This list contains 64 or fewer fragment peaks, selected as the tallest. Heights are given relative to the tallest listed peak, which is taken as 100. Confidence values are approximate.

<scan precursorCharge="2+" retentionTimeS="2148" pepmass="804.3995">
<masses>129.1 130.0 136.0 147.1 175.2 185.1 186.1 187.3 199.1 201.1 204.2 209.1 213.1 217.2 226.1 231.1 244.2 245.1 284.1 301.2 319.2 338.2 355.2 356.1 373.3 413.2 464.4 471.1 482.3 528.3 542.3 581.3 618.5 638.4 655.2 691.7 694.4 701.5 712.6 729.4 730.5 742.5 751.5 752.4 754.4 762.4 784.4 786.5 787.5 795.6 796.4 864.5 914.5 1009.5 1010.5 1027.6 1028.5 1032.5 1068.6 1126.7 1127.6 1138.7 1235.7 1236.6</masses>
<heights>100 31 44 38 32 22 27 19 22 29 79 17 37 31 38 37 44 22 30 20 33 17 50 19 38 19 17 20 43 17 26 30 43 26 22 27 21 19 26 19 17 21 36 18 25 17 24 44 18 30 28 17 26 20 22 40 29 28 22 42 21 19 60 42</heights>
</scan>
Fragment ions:
* 129.1 = y1-H2O
* 136.0 = Y immonium
* 147.1 = y1
* 204.2 = y2
* 209.1 = b2-NH3
* 226.1 = b2
* 301.2 = y3-H2O
* 319.2 = y3
* 355.2 = b3-H2O
* 373.3 = b3
* 482.3 = y4
* 581.3 = y5
* 618.5 = y11^2
* 638.4 = b6-H2O
* 694.4 = y6
* 795.6 = parent-H2O^2
* 914.5 = b8
* 1009.5 = y9
* 1010.5 = b9-NH3
* 1027.6 = b9
* 1028.5 = b9 iso1
* 1126.7 = b10
* 1127.6 = b10 iso1
* 1138.7 = y10
* 1235.7 = y11
* 1236.6 = y11 iso1
What it could be:
1) KPFPEGEEIVYDGK - very high
Modifications: none
Calculated monoisotopic mass: 1606.7879 Da
Matched intensity: 51%
Bond coverage: 10 of 13
Precursor neutral mass: 1606.784 Da

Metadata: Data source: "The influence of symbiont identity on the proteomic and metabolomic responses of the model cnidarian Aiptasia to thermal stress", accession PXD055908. In terms of species, the sample is from Exaiptasia diaphana. The sample: material: host tissue fraction (symbionts removed). Protease used: trypsin. Measured on Orbitrap Fusion Lumos (HCD). Fragment masses are of low resolution, good to about 0.5 m/z.